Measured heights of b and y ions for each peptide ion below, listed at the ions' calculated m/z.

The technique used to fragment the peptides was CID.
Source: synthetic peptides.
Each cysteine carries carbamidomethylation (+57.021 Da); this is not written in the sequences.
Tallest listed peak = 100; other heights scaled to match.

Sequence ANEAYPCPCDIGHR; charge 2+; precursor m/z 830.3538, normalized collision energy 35
1) (312.18,1%) y2+
2) (315.13,4%) b3+
3) (369.20,7%) y3+
4) (386.17,3%) b4+
5) (427.70,1%) y7++
6) (482.28,9%) y4+
7) (507.72,2%) y8++
8) (549.23,10%) b5+
9) (556.24,14%) y9++
10) (597.31,2%) y5+
11) (637.77,12%) y10++
12) (646.28,1%) b6+
13) (673.29,3%) y11++
14) (737.81,3%) y12++
15) (743.30,1%) b13++
16) (757.34,1%) y6+
17) (794.84,3%) y13++
18) (806.31,3%) b7+
19) (854.39,15%) y7+
20) (903.37,1%) b8+
21) (1014.42,4%) y8+
22) (1063.40,1%) b9+
23) (1111.48,100%) y9+
24) (1178.42,3%) b10+
25) (1274.54,10%) y10+
26) (1291.51,2%) b11+
27) (1345.58,1%) y11+
28) (1348.53,1%) b12+
29) (1474.62,1%) y12+
30) (1485.59,2%) b13+
31) (1588.66,1%) y13+

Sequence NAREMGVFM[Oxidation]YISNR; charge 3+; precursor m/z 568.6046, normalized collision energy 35
1) (175.12,3%) y1+
2) (186.09,2%) b2+
3) (236.12,1%) b4++
4) (245.14,4%) y4++
5) (289.16,18%) y2+
6) (301.64,2%) b5++
7) (326.67,7%) y5++
8) (330.15,2%) b6++
9) (342.19,6%) b3+
10) (376.19,87%) y3+
11) (379.68,9%) b7++
12) (400.19,28%) y6++
13) (453.22,28%) b8++
14) (471.23,13%) b4+
15) (473.73,100%) y7++
16) (489.28,75%) y4+
17) (523.26,3%) y8++
18) (526.74,82%) b9++
19) (602.27,10%) b5+
20) (608.27,81%) b10++
21) (617.29,5%) y10++
22) (652.34,76%) y5+
23) (659.29,7%) b6+
24) (664.81,74%) b11++
25) (708.33,16%) b12++
26) (758.36,57%) b7+
27) (765.35,6%) b13++
28) (795.38,9%) y13++
29) (799.38,92%) y6+
30) (905.43,21%) b8+
31) (946.45,16%) y7+
32) (1045.51,1%) y8+
33) (1052.47,4%) b9+
34) (1102.54,1%) y9+
35) (1215.53,3%) b10+

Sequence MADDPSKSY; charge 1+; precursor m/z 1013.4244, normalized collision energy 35
1) (318.11,1%) b3+
2) (397.21,7%) y3+
3) (433.14,4%) b4+
4) (484.24,4%) y4+
5) (530.19,4%) b5+
6) (581.29,100%) y5+
7) (617.22,18%) b6+
8) (696.32,23%) y6+
9) (745.32,37%) b7+
10) (811.35,8%) y7+
11) (832.35,46%) b8+
12) (882.38,1%) y8+

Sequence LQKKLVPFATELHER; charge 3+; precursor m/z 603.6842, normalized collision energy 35
1) (175.12,2%) y1+
2) (221.11,2%) y3++
3) (242.15,9%) b2+
4) (277.66,3%) y4++
5) (304.16,6%) y2+
6) (306.22,1%) b5++
7) (342.18,2%) y5++
8) (355.75,3%) b6++
9) (370.24,2%) b3+
10) (392.70,11%) y6++
11) (404.28,2%) b7++
12) (428.22,6%) y7++
13) (441.22,24%) y3+
14) (477.81,8%) b8++
15) (498.34,4%) b4+
16) (501.75,1%) y8++
17) (513.33,9%) b9++
18) (550.28,42%) y9++
19) (554.30,34%) y4+
20) (563.85,4%) b10++
21) (611.42,3%) b5+
22) (628.37,14%) b11++
23) (656.36,7%) y11++
24) (683.35,18%) y5+
25) (684.92,12%) b12++
26) (710.49,27%) b6+
27) (720.40,39%) y12++
28) (753.45,10%) b13++
29) (784.39,100%) y6+
30) (784.45,100%) y13++
31) (807.55,1%) b7+
32) (817.97,13%) b14++
33) (848.48,2%) y14++
34) (855.43,23%) y7+
35) (954.61,4%) b8+
36) (1002.50,6%) y8+
37) (1025.65,5%) b9+
38) (1099.55,14%) y9+
39) (1126.70,1%) b10+
40) (1198.62,1%) y10+
41) (1255.74,1%) b11+
42) (1311.71,1%) y11+
43) (1368.82,1%) b12+
44) (1505.88,1%) b13+